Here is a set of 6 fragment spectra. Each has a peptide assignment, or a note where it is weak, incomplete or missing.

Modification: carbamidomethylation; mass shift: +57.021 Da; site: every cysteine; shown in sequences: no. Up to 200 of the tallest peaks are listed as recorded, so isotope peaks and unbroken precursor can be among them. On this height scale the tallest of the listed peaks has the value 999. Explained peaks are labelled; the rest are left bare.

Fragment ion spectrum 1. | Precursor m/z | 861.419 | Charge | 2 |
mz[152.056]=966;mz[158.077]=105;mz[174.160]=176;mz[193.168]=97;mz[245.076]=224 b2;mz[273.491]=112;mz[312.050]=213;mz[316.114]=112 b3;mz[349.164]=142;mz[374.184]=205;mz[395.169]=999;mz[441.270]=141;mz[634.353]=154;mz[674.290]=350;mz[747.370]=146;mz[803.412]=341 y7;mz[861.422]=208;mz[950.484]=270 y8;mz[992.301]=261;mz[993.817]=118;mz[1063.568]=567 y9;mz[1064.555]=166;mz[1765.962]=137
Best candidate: DEAENVIFGEEVELK at M+1, 90%
Modifications: none
Chemical formula: C75H117N17O29

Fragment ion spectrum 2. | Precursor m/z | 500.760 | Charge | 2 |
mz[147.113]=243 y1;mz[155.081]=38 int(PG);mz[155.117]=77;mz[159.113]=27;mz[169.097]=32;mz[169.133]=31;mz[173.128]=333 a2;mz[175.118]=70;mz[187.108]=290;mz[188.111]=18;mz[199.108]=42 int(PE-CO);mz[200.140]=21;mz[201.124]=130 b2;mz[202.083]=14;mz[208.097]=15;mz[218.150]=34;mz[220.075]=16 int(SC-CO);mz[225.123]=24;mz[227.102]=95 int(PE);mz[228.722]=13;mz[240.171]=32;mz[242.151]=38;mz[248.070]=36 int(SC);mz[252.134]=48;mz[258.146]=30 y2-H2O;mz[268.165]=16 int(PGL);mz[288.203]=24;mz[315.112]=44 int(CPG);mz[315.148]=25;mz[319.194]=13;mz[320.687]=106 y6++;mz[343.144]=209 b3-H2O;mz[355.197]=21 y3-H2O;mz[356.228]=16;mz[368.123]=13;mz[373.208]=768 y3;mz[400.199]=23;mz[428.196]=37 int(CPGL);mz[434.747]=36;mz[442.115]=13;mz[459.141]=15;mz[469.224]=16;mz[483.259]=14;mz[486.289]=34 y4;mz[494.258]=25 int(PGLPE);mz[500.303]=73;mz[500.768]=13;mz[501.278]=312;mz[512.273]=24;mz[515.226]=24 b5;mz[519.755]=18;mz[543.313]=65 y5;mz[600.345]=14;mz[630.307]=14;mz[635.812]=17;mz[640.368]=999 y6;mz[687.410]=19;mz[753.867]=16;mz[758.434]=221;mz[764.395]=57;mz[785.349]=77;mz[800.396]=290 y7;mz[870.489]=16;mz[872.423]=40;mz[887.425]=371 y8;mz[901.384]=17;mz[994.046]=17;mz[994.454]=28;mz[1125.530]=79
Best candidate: ISCPGLPEK, 99%
Modifications: only the fixed ones
Chemical formula: C43H73N11O14S
Cleavage: one end was not made by the enzyme

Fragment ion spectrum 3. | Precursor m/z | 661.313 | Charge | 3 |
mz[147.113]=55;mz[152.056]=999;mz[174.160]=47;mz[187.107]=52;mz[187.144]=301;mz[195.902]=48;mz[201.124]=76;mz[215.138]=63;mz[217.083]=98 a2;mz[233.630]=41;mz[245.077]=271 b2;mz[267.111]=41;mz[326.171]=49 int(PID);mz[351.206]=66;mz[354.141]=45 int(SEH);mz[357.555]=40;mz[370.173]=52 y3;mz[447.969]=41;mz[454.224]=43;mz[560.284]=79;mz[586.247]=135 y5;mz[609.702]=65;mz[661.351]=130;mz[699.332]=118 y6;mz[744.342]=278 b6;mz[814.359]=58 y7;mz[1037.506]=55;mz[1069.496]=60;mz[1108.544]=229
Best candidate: DEIKEEPIDVDISEHVD, 90%
Modifications: none
Chemical formula: C84H132N20O35
Cleavage: one end was not made by the enzyme

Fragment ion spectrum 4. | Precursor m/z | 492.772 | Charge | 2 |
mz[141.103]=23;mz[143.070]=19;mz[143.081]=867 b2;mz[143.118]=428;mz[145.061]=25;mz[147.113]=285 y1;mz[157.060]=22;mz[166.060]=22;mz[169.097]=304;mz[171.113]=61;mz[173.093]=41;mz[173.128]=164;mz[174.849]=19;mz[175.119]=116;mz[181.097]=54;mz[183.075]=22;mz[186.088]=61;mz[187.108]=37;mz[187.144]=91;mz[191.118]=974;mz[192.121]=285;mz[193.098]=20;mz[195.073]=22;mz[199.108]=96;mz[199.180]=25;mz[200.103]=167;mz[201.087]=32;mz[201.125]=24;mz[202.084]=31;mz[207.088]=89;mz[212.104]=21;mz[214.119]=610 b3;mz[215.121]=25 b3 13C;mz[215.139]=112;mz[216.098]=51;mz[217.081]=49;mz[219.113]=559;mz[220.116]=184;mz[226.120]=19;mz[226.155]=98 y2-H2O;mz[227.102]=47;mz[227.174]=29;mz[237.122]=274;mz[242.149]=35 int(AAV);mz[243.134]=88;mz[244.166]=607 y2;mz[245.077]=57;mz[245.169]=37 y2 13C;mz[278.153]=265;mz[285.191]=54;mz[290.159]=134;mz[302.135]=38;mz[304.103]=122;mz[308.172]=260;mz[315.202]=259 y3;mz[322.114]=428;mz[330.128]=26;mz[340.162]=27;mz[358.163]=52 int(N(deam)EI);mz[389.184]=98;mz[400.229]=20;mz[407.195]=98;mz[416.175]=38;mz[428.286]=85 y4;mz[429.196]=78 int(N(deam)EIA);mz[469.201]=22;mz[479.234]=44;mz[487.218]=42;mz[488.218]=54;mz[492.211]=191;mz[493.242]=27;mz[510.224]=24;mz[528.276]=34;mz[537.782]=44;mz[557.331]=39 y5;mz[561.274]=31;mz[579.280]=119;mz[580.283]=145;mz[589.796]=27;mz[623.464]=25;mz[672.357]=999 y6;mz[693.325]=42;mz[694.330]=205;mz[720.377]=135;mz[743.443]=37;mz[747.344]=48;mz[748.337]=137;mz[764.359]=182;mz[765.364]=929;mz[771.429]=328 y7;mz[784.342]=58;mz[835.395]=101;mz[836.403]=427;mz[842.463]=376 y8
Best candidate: AAAVN(deam)EIAPK, 99%
Modifications: deamidation on N5
Chemical formula: C43H73N11O15

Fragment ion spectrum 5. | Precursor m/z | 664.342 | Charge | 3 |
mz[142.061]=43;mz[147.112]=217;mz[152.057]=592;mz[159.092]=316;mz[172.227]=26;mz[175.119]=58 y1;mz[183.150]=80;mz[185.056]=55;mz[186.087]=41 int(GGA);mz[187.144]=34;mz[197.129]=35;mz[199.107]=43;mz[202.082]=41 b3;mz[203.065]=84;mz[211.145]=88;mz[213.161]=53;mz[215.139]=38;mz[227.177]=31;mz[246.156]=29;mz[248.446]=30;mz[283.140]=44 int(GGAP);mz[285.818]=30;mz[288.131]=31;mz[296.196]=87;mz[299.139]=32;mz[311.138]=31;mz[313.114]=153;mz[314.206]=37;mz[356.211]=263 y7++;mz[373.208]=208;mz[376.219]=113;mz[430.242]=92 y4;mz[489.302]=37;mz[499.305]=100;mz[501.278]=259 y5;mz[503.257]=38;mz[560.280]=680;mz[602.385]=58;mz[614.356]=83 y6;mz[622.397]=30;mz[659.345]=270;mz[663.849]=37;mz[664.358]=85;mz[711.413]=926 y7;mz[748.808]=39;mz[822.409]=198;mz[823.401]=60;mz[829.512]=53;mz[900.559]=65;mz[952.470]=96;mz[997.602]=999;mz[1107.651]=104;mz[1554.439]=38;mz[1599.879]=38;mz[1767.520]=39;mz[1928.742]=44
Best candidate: GGSGGPPSIGGGVGGGGAPLAPTGR at M+1, 90%
Modifications: none
Chemical formula: C83H136N28O29

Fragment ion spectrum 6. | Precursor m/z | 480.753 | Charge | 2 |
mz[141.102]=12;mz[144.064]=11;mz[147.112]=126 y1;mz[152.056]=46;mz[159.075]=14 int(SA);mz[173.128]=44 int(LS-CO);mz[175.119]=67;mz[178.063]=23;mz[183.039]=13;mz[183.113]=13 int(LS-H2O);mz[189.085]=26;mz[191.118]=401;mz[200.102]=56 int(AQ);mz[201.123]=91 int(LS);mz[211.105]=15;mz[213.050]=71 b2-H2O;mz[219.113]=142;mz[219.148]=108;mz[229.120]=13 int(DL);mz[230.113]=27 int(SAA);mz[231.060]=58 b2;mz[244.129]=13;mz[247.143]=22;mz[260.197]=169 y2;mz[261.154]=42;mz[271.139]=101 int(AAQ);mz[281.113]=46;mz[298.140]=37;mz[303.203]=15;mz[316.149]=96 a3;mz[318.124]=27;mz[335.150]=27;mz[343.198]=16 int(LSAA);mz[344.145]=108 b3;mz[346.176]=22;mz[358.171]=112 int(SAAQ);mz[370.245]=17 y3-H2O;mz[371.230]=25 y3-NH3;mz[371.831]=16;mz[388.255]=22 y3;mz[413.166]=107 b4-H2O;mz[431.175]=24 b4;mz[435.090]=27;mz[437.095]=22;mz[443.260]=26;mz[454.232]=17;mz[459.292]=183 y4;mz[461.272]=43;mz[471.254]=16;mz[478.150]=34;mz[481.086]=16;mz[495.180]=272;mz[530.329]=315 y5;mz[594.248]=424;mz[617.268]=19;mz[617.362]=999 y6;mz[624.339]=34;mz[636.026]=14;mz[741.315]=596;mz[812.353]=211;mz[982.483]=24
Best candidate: (fo)-SDLSAAQLK, 55%; or S(fo)DLSAAQLK, 30%

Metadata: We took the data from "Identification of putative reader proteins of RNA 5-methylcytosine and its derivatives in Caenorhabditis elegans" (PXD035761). Organism of origin: Caenorhabditis elegans. Digest: trypsin. Spectra from Q Exactive. Processing: isotope clusters collapsed and converted to charge 1; other peaks left as measured.